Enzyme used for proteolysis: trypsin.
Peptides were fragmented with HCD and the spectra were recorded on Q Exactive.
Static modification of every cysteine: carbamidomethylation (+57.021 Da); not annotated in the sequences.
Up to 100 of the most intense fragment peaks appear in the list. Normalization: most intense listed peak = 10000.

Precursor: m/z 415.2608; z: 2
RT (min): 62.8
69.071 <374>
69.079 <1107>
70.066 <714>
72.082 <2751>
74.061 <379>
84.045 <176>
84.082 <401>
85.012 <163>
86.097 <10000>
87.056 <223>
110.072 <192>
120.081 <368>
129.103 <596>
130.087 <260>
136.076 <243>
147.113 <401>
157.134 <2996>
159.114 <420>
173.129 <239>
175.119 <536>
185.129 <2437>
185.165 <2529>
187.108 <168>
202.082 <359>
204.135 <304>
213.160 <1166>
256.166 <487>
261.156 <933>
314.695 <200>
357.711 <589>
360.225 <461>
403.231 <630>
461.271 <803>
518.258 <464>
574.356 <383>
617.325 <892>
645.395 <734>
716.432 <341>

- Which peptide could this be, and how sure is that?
  IAALTVGGK
Probability correct: 0.99

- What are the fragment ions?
  y(1) at 147.113; y(2) at 204.135; y(3) at 261.156; y(4) at 360.225; y(5) at 461.271; y(6) at 574.356; y(7) at 645.395; y(8) at 716.432; b(2) at 185.129; b(3) at 256.166; y(1)-H2O at 129.103; y(1)-NH3 at 130.087; y(2)-NH3 at 187.108; a(2) at 157.134; imm V at 72.082; imm T at 74.061; imm K-NH3 at 84.082; imm L/I at 86.097